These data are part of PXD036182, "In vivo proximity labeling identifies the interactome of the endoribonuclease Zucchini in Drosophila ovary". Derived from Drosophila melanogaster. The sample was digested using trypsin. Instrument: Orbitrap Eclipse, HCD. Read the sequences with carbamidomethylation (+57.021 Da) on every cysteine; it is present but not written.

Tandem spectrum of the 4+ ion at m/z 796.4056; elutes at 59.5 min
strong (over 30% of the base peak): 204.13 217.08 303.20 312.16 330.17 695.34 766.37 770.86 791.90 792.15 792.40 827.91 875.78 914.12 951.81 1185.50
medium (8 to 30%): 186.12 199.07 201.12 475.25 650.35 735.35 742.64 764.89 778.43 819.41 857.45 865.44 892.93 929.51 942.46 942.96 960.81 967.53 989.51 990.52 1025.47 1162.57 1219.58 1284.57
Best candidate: ESLIDGIKRATDVMIAGKVCCVAGYGDVGK - 99%
Chemical formula: C135H228N38O44S3
Calculated mass: 3181.5934 Da
Precursor mass error: -0.0 ppm
Matched intensity: 83%
Backbone bonds with an ion: 17 of 29
Organism: Drosophila melanogaster
Fragment ions: parent-NH3++++ at 792.15 | y26+++ at 914.12 | y8 at 766.37 | b3-H2O at 312.16 | y3 at 303.20 | parent-NH3++++ M+1 at 792.40 | y2 at 204.13 | y11 at 1185.50 | y7 at 695.34 | parent-H2O++++ at 791.90 | y27+++ at 951.81 | y25+++ at 875.78 | b3 at 330.17 | y15++ at 770.86 | b2 at 217.08 | y10 at 1025.47 | y9 at 865.44 | y2-H2O at 186.12 | y14++ at 735.35 | b2-H2O at 199.07 | y12 at 1284.57 | b12++ at 650.35 | y18++ M+1 at 942.96 | y17++ at 892.93 | b27+++ at 960.81 | y5 at 475.25 | y28+++ at 989.51 | internal SL at 201.12 | y18++ at 942.46